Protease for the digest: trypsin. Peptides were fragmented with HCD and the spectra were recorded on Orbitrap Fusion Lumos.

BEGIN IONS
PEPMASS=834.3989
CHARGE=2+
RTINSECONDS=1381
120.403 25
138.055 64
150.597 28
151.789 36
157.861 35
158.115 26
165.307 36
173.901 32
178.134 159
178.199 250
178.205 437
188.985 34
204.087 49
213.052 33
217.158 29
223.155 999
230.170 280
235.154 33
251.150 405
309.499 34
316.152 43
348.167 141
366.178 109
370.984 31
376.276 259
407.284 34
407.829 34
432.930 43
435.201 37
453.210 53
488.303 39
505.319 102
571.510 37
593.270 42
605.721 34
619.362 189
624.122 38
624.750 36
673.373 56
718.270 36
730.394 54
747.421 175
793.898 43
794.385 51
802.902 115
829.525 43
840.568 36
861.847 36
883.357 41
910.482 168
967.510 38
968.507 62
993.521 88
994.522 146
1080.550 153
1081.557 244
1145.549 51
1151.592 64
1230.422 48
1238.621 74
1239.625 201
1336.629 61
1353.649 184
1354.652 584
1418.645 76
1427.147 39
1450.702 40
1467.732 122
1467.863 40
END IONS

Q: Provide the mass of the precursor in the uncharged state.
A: Take the m/z, subtract 1.00728, multiply what remains by 2, and you get 1666.783 Da.

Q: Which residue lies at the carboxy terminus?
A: It is lysine (K).

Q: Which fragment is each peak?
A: a2+ (223.155), tag ion (230.170), b2+ (251.150), internal IDS (316.152), b3-H2O+ (348.167), b3+ (366.178), y1+ (376.276), b4-H2O+ (435.201), b4+ (453.210), y2+ (505.319), b6-H2O+ (593.270), y3+ (619.362), y4-NH3+ (730.394), y4+ (747.421), y5+ (910.482), y6-CH4SO+ (993.521), y7-CH4SO+ (1080.550), y8-CH4SO+ (1151.592), y9-CH4SO+ (1238.621), y10-CH4SO+ (1353.649)

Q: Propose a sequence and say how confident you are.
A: HIDSASM(+15.99)YQNEK(+229.16) - very high

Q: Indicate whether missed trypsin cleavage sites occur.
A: It has none.

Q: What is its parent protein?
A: Estradiol 17 beta-dehydrogenase 5 (Akr1c6, P70694), residues 48 to 59.

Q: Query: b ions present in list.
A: b2, b3 and b4.

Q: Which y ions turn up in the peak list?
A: y1, y2, y3, y4 and y5.